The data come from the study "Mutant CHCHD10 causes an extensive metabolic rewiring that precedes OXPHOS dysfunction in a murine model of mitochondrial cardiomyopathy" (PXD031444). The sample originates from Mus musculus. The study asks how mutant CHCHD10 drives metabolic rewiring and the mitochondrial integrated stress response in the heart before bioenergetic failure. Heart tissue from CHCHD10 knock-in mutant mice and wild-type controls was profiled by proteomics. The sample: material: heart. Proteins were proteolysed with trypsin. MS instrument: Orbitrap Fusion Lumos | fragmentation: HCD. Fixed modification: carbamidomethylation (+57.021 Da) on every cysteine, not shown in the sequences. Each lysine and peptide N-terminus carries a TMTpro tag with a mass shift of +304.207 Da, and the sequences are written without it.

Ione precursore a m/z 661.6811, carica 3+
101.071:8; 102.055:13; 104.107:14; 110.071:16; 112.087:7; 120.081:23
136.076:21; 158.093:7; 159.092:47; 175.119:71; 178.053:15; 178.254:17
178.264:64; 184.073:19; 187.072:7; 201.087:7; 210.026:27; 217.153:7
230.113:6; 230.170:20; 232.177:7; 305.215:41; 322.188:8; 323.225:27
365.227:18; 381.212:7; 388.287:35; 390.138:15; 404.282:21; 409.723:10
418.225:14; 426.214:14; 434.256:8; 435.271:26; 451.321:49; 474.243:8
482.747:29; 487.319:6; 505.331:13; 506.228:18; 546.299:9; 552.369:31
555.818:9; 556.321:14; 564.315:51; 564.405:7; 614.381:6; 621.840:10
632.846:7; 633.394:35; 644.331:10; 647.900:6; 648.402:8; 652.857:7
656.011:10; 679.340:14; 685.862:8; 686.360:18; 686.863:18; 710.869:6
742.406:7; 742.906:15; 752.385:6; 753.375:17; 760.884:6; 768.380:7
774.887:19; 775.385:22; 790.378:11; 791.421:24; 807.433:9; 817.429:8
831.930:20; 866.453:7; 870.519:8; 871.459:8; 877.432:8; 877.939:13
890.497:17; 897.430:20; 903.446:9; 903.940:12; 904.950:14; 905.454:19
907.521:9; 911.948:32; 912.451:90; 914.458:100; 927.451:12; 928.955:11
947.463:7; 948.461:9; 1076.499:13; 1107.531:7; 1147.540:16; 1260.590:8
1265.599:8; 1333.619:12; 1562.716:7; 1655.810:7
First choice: VTQWAEERDELFR, very high
Mods: only the fixed ones; Precursor mass error: +1.6 ppm; Share of listed intensity explained: 34%; Bond coverage: 11 of 12; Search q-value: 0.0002; Protein match: Kinesin-like protein KIF13A (Kif13a, Q9EQW7); Residues: 660-672; Observed mass: 1982.021 Da
What each peak is: 101.07 immonium Q, 102.06 immonium E, 112.09 immonium R-NH3, 120.08 immonium F, 158.09 y1-NH3, 159.09 immonium W, 175.12 y1, 305.22 tag ion, 322.19 y2, 404.28 b1, 418.23 y6++, 435.27 y3, 482.75 y7++, 487.32 b2-H2O, 505.33 b2, 546.30 y4-H2O, 564.32 y4, 633.39 b3, 644.33 b8-NH3++, 656.01 precursor-NH3+++, 679.34 y5, 774.89 b10++, 775.39 b10++ M+1, 790.38 y12++, 817.43 y6-H2O, 890.50 b5, 947.46 y7-NH3, 1076.50 y8-NH3, 1147.54 y9-NH3, 1333.62 y10-NH3, 1562.72 y12-NH3